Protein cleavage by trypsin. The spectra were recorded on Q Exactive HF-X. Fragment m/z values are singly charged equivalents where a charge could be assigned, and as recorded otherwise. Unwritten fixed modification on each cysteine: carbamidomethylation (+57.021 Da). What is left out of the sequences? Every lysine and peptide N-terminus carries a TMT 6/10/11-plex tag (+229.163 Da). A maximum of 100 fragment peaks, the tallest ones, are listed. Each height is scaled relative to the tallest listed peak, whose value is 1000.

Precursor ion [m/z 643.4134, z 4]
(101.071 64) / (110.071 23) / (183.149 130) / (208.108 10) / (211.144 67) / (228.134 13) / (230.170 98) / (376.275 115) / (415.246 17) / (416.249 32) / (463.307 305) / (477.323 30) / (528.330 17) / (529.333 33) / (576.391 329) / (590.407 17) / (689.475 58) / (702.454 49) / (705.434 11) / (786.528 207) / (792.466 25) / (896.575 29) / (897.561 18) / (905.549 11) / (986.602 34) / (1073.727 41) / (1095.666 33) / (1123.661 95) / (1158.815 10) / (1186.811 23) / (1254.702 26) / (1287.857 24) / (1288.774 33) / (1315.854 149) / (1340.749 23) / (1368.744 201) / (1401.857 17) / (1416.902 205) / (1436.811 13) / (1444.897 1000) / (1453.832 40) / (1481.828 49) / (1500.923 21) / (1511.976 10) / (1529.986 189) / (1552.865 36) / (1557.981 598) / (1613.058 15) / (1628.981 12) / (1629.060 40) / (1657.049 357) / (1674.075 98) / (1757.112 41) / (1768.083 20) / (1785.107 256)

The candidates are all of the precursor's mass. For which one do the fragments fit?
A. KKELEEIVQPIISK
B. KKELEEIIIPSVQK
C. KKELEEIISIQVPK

The peptide is KKELEEIVQPIISK (A). Matched ions (b and y): 12 for A, 6 for B and 6 for C.

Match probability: 99%
Ion assignments: 376.275 = y1, 463.307 = y2, 576.391 = y3, 689.475 = y4, 786.528 = y5, 1073.727 = b3, 1186.811 = b4, 1315.854 = b5, 1444.897 = b6, 1557.981 = b7, 1657.049 = b8, 1785.107 = b9, 896.575 = y6-H2O, 897.561 = y6-NH3, 1768.083 = b9-NH3, 1158.815 = a4, 1287.857 = a5, 1416.902 = a6, 1529.986 = a7, 1629.060 = a8, 1757.112 = a9, 183.149 = internal-PI-CO, 211.144 = internal-PI, 228.134 = internal-VQ, 101.071 = immonium Q, 230.170 = cleaved tag